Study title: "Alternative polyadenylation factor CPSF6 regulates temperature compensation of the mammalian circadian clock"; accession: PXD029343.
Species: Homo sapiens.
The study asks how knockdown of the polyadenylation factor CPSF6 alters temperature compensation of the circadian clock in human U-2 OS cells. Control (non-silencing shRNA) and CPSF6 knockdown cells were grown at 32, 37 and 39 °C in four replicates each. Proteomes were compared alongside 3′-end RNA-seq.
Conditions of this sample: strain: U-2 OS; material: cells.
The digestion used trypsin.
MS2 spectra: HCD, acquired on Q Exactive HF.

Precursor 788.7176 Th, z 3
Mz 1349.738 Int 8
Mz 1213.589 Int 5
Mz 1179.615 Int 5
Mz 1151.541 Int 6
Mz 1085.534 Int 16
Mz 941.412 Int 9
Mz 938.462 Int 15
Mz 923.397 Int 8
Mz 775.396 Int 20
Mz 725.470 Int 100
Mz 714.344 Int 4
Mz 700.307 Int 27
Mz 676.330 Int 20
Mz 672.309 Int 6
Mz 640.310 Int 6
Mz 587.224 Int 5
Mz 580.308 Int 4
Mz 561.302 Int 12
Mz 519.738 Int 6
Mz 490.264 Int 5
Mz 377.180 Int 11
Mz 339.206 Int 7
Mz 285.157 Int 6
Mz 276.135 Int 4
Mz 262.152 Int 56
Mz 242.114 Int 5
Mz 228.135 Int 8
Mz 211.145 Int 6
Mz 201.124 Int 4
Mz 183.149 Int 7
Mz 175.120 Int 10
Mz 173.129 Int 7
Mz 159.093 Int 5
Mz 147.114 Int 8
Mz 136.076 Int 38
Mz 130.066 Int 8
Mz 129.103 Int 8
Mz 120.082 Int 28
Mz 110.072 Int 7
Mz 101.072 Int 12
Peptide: YDGNHIPGSPLQFYVDAIN(+0.98)SR (99%)
Molecular formula: C106H154N28O34; Calculated mass: 2363.1182 Da; Precursor error: +5.4 ppm; Bond coverage: 14 of 20; Protein match: Filamin-C (FLNC, Q14315); Protein positions: 1840-1860; Neutral mass: 2363.131 Da; Stretches of unproven order: Y1-H5, P7-S9
Ions assigned: 101.072 is immonium Q | 110.072 is immonium H | 120.082 is immonium F | 136.076 is immonium Y | 175.120 is y1 | 183.149 is int(IP-CO) | 211.145 is int(IP) | 242.114 is int(PGS) | 262.152 is y2 | 276.135 is int(QF) | 339.206 is int(PLQ) | 377.180 is y3 | 490.264 is y4 | 519.738 is b10++ | 561.302 is y5 | 580.308 is int(PGSPLQ) | 587.224 is b5 | 640.310 is b12++ | 672.309 is a6 | 676.330 is y6 | 700.307 is b6 | 775.396 is y7 | 923.397 is b9-H2O | 938.462 is y8 | 941.412 is b9 | 1085.534 is y9 | 1213.589 is y10